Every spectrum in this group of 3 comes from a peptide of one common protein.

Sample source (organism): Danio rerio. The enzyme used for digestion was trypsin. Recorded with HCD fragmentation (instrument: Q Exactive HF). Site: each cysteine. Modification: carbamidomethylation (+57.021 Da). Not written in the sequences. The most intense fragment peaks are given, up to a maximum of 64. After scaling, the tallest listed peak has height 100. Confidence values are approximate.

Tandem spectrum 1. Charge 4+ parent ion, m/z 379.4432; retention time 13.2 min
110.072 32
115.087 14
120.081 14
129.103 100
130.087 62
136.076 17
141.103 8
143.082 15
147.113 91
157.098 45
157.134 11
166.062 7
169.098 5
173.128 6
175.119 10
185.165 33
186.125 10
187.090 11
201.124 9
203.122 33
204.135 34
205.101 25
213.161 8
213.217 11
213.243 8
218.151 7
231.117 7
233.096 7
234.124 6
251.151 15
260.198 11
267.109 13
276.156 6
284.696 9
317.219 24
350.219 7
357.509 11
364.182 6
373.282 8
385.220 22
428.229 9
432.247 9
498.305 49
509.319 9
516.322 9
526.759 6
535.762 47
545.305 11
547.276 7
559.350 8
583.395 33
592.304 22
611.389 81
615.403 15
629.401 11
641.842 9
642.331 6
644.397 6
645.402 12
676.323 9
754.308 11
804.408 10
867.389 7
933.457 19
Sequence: TMVIHEKEDDLGK [0.99]
Fragment matches:
- imm H, 110.072
- y1-H2O, 129.103
- y1-NH3, 130.087
- y1, 147.113
- y2-H2O, 186.125
- y2, 204.135
- a2, 205.101
- b2, 233.096
- y3, 317.219
- internal VIH, 350.219
- y9^3, 357.509
- y11^3, 428.229
- y4, 432.247
- y9-H2O^2, 526.759
- y9^2, 535.762
- y5, 547.276
- y10^2, 592.304
- y11^2, 641.842
- y6, 676.323
- y7, 804.408
- y8, 933.457

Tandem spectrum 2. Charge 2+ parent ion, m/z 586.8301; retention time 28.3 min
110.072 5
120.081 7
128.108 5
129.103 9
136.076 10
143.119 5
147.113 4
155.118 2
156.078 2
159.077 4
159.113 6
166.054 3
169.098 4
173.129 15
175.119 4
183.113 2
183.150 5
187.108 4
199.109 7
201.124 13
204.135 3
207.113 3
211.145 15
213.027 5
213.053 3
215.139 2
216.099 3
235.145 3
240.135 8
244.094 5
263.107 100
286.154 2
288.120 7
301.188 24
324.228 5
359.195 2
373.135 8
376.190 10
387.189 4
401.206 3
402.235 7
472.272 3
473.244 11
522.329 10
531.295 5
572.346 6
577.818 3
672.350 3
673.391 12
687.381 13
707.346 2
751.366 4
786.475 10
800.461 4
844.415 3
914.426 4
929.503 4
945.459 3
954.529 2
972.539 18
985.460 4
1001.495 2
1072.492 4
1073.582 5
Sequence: VTGEITGLTPGK [0.99]
Fragment matches:
- y1-H2O, 129.103
- y1, 147.113
- a2, 173.129
- b2-H2O, 183.113
- y2-NH3, 187.108
- b2, 201.124
- y2, 204.135
- b3-H2O, 240.135
- internal TGE, 288.120
- y3, 301.188
- a4, 359.195
- b4, 387.189
- internal TGEI, 401.206
- y4, 402.235
- y6, 572.346
- y7, 673.391
- y8, 786.475
- y10-H2O, 954.529
- y10, 972.539
- y11, 1073.582

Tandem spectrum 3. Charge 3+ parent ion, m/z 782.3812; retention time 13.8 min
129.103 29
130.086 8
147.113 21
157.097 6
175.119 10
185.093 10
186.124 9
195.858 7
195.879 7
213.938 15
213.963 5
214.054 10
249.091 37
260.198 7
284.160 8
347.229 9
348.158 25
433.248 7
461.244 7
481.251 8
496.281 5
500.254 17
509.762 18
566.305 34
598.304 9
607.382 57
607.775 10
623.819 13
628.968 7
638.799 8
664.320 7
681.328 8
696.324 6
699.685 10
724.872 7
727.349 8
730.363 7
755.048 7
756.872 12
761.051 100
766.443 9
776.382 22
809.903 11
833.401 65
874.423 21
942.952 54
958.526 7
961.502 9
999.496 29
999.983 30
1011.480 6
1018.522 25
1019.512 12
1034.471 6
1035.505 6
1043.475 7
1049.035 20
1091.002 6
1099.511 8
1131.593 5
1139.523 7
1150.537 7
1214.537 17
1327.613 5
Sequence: TM[Oxidation]VIHEKEDDLGKGGNEESLK [0.99]
Fragment matches:
- y1-H2O, 129.103
- y1-NH3, 130.086
- y1, 147.113
- b2-CH4SO, 185.093
- internal GK, 186.124
- b2, 249.091
- y2, 260.198
- b3-CH4SO, 284.160
- y3, 347.229
- b3, 348.158
- a4, 433.248
- b4, 461.244
- y9^2, 481.251
- y10^2, 509.762
- y11^2, 566.305
- b5, 598.304
- b10^2, 607.775
- y12^2, 623.819
- b11^2, 664.320
- y13^2, 681.328
- y19^3, 699.685
- b6, 727.349
- b13^2, 756.872
- precursor-CH4SO^3, 761.051
- y7, 776.382
- y15^2, 809.903
- y8, 833.401
- y16^2, 874.423
- y17^2, 942.952
- y9, 961.502
- y18^2, 999.496
- y10, 1018.522
- b19-H2O^2, 1034.471
- b19^2, 1043.475
- y19^2, 1049.035
- b20-H2O^2, 1091.002
- b9, 1099.511
- y11, 1131.593
- b10-CH4SO, 1150.537
- b10, 1214.537
- b11, 1327.613

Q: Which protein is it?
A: Superoxide dismutase [Cu-Zn] (sod1, O73872).

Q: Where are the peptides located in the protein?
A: VTGEITGLTPGK (32-43), TMVIHEKEDDLGK (117-129), TMVIHEKEDDLGKGGNEESLK (117-137).

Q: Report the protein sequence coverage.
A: The peptides include 33 of the 154 residues of the protein (21%).